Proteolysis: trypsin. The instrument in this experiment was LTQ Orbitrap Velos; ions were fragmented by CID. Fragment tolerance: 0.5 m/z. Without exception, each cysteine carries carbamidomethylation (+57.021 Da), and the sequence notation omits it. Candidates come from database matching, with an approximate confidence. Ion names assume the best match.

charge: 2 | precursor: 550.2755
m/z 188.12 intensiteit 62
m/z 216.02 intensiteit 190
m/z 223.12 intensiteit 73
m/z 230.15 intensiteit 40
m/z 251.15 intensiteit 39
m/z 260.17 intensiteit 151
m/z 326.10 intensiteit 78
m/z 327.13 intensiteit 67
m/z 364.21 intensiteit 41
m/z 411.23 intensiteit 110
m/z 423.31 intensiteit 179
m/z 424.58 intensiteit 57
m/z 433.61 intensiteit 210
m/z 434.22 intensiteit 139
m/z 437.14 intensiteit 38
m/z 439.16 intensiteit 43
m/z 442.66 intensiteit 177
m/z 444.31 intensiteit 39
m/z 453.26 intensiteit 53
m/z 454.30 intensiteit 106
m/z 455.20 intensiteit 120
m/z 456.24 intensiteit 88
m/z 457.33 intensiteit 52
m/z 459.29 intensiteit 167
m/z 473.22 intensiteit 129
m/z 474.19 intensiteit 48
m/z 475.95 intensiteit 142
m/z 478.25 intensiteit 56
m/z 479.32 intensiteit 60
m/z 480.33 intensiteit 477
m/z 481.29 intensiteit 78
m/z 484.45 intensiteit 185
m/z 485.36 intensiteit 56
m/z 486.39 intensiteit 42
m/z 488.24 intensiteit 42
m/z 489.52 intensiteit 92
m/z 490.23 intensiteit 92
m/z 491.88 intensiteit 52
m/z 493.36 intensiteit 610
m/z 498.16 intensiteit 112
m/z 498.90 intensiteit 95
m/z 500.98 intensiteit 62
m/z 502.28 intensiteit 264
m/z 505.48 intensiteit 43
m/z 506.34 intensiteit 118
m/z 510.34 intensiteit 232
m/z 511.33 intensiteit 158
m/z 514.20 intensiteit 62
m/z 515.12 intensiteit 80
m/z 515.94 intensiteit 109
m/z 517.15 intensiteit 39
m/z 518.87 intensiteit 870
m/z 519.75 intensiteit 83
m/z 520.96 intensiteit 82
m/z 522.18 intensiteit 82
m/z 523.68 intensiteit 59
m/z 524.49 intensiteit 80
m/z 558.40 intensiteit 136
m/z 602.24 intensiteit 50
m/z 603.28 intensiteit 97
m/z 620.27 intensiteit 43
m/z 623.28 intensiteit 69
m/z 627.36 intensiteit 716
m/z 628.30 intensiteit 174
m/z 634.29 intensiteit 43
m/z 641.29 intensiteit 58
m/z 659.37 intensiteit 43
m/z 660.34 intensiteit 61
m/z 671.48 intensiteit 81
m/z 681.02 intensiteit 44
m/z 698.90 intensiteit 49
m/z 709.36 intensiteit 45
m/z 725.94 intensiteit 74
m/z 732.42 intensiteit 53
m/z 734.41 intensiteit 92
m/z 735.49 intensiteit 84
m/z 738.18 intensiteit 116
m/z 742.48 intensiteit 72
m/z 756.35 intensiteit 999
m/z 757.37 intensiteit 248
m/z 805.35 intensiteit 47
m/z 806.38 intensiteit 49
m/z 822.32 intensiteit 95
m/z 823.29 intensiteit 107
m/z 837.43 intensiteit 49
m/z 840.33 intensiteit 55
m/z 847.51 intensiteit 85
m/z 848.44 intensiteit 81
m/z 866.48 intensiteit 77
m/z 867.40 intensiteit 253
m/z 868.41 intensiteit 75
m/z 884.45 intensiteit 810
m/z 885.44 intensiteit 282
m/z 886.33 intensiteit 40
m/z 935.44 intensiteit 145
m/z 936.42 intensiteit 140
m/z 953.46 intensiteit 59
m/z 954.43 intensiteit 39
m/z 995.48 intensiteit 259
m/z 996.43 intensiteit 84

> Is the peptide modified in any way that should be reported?
No, nothing to report.

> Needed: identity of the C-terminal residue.
Lysine, K.

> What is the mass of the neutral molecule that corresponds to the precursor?
The neutral mass is 1098.536 Da, from (m/z − 1.00728) × 2.

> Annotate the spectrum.
260.17: y2
423.31: y3
480.33: y4
627.36: y5
756.35: y6
884.45: y7
493.36: y8^2
216.02: b2
473.22: b4
620.27: b5
840.33: b7
953.46: b8
866.48: y7-H2O
867.40: y7-NH3
326.10: b3-H2O
455.20: b4-H2O
602.24: b5-H2O
603.28: b5-NH3
659.37: b6-H2O
660.34: b6-NH3
822.32: b7-H2O
823.29: b7-NH3
935.44: b8-H2O
188.12: a2
474.19: b4 isotope
481.29: y4 isotope
628.30: y5 isotope
757.37: y6 isotope
868.41: y7-NH3 isotope
885.44: y7 isotope
954.43: b8 isotope

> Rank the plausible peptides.
NTQEFGYIK
Conf.: 99%

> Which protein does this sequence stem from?
Myo-inositol catabolism (iolD, Q601Q2, Mesomycoplasma hyopneumoniae), residues 359 to 367.

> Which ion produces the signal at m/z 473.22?
The ion b4 accounts for m/z 473.22: the first 4 residues (NTQE), charge 1+.

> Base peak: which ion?
Assignment for m/z 756.35: y6, i.e. the last 6 residues (EFGYIK), charge 1+.

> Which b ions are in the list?
b2, b4, b5, b7 and b8.